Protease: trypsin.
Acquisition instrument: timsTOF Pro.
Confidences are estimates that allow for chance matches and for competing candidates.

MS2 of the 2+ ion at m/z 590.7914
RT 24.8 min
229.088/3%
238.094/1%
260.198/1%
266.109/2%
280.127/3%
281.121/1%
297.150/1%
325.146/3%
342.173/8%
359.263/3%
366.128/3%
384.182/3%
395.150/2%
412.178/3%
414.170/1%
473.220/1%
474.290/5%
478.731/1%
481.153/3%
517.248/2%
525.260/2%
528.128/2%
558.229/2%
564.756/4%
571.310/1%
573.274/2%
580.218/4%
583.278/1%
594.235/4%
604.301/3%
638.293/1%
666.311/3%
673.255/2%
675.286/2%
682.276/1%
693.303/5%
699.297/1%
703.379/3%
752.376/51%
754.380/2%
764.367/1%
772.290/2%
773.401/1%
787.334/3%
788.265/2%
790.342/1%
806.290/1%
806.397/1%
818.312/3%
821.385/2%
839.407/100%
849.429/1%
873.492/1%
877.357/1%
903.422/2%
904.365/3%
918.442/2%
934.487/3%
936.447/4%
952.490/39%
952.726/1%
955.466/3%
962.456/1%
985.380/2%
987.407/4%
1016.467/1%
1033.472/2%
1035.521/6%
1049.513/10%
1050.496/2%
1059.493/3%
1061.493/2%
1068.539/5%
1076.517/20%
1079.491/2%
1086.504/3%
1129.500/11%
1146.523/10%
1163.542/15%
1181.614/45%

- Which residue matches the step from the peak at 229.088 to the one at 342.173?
  The distance between the peaks is 113.085, which fits the residue mass of leucine or isoleucine (L/I), 113.084.

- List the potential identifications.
  #1 NNLSYDDVLK (prob. 99%)

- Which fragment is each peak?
  229.088: b2
260.198: y2
325.146: b3-NH3
342.173: b3
359.263: y3
366.128: internal-SYD
412.178: b4-NH3
474.290: y4
481.153: internal-SYDD
525.260: y9-NH3^2+
571.310: y5-H2O
752.376: y6
821.385: y7-H2O
839.407: y7
904.365: b8-NH3
934.487: y8-H2O
952.490: y8
1016.467: b9-H2O
1049.513: y9-NH3

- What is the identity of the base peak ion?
  What appears at m/z 839.407 is y7, namely the last 7 residues (SYDDVLK), charge 1+.

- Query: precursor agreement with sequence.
  Taking 590.7959 as the calculated m/z, the error equals -7.5 ppm.

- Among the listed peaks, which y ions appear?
  y2, y3, y4, y6, y7 and y8.

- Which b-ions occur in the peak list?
  b2 and b3.